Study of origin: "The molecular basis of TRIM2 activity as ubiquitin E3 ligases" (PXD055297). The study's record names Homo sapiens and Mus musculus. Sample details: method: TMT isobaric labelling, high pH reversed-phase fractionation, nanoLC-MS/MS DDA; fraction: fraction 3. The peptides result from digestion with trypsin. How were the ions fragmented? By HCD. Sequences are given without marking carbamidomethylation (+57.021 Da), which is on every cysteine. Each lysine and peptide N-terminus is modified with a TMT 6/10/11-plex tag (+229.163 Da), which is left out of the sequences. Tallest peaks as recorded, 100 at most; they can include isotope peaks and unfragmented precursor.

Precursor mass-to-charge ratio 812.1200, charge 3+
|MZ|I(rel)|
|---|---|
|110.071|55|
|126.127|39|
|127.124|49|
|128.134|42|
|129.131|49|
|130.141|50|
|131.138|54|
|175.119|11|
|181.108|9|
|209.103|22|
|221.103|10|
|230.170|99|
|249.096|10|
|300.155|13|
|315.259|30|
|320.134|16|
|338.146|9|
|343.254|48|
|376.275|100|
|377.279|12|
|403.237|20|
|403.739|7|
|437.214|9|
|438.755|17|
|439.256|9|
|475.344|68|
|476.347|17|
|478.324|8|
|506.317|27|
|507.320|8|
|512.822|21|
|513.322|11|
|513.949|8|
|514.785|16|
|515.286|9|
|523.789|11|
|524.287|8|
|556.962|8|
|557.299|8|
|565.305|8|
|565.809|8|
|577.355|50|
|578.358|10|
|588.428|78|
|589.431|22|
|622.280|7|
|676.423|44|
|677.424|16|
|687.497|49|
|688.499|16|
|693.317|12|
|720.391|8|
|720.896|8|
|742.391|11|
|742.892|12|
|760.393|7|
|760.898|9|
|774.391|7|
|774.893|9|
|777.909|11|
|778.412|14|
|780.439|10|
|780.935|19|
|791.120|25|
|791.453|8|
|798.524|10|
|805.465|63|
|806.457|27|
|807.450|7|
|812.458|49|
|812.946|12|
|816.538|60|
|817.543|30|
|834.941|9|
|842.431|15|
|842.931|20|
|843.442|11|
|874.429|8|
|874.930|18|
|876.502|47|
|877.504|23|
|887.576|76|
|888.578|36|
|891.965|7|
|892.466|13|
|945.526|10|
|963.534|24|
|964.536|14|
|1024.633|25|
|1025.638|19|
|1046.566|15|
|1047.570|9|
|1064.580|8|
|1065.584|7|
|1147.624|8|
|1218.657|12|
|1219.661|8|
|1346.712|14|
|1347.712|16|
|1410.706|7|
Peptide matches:
  IYAVEASTM[Oxidation]AQHAEVLVK [almost certain]
Modified residues: oxidation on M9
Molecular formula: C103[13C]8H182N24[15N]2O32S
Theoretical neutral mass: 2433.3343 Da
Intensity explained: 76%
Cleavages seen: 15 of 17
Measured neutral mass: 2433.338 Da
Labelled peaks: 376.275 is y1, 475.344 is y2, 588.428 is y3, 687.497 is y4, 816.538 is y5, 887.576 is y6, 1024.633 is y7, 512.822 is y7^2+, 343.254 is b1, 506.317 is b2, 577.355 is b3, 676.423 is b4, 805.465 is b5, 876.502 is b6, 963.534 is b7, 1064.580 is b8, 1410.706 is b11, 774.391 is b12^2+, 874.429 is b14^2+, 798.524 is y5-18, 945.526 is b7-18, 1147.624 is b9-64, 1218.657 is b10-64, 1346.712 is b11-64, 315.259 is a1, 478.324 is a2, 181.108 is int(HA-28), 209.103 is int(HA), 300.155 is int(AVE), 320.134 is int(HAE-18), 338.146 is int(HAE), 437.214 is int(HAEV), 110.071 is immonium H, 230.170 is intact tag, 126.127 is reporter ion, 127.124 is reporter ion, 128.134 is reporter ion, 129.131 is reporter ion, 130.141 is reporter ion, 131.138 is reporter ion, 377.279 is y1 13C, 476.347 is y2 13C, 507.320 is b2 13C, 513.322 is y7^2+ 13C, 578.358 is b3 13C, 589.431 is y3 13C, 677.424 is b4 13C, 688.499 is y4 13C, 774.893 is b12^2+ 13C, 817.543 is y5 13C, 877.504 is b6 13C, 888.578 is y6 13C, 964.536 is b7 13C, 1025.638 is y7 13C, 1065.584 is b8 13C, 1219.661 is b10-64 13C, 1347.712 is b11-64 13C